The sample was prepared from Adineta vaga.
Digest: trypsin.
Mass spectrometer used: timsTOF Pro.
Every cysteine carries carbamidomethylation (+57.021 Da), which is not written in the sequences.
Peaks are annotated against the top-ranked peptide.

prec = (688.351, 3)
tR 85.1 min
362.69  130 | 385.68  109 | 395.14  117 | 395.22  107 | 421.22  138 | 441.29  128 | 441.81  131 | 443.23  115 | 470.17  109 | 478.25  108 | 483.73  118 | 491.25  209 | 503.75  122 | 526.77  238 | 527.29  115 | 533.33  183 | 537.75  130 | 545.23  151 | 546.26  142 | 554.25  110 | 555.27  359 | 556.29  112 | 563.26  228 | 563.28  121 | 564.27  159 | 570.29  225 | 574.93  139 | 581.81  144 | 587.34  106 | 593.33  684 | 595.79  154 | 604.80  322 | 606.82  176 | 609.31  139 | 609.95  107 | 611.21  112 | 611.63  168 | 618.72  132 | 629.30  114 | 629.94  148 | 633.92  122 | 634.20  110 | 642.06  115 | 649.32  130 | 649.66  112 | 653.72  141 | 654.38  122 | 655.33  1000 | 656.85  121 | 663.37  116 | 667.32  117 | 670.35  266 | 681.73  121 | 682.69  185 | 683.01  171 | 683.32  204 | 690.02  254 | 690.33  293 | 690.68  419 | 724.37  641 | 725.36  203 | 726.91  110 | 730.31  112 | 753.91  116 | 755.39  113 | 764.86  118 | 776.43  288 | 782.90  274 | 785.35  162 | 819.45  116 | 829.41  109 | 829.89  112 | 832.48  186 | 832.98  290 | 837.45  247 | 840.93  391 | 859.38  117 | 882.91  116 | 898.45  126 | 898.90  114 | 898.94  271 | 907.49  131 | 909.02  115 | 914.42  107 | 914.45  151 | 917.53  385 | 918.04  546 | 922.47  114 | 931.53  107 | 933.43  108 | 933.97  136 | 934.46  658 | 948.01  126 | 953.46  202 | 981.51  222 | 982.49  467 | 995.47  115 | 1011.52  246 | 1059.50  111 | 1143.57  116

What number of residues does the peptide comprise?
19 residues long.

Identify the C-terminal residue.
K, lysine.

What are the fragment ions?
  362.69 y6²⁺
  491.25 b9²⁺
  526.77 b10²⁺
  570.29 b11²⁺
  593.33 y5
  604.80 b12-H2O²⁺
  655.33 y18³⁺
  670.35 b13²⁺
  682.69 parent-NH3³⁺
  724.37 y6
  819.45 y7-H2O
  837.45 y7
  840.93 y15²⁺
  898.45 y16²⁺
  933.97 y17²⁺
  981.51 b9
  982.49 y18²⁺
  1011.52 y9

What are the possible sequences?
VPADEREALASSLMGLFEK
Probability: 99%
Lower-ranked matches: none in contention